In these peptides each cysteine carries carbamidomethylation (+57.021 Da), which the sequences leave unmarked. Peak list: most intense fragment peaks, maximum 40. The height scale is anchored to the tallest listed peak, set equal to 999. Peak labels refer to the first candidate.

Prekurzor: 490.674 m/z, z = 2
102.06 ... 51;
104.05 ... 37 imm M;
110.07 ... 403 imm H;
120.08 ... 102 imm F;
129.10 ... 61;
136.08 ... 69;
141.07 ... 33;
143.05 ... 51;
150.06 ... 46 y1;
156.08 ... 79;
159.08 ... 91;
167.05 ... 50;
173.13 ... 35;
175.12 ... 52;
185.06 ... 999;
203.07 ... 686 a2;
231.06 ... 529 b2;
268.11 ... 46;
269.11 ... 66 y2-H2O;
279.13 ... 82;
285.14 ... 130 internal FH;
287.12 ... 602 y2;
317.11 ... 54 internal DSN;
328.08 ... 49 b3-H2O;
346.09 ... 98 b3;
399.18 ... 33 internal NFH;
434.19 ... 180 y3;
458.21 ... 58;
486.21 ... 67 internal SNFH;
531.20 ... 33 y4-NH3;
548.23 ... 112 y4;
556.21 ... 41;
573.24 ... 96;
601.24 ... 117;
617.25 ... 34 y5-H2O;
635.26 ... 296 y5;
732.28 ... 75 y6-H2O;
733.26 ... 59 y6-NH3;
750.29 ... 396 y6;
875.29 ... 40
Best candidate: DDDSNFHM
Assignment confidence: 0.99
Chemical formula: C39H53N11O17S | Source protein: Ubiquitin-like modifier-activating enzyme 1 (UBA1, P22314) | Protein positions: 852-859 | Species: Homo sapiens | Precursor neutral mass: 979.333 Da

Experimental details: This sample is of Homo sapiens origin. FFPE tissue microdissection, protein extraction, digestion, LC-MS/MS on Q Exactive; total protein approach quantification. Sample details: material: colorectal tissue, microdissected cells (FFPE); clinical group: cancer. The data were collected using HCD fragmentation.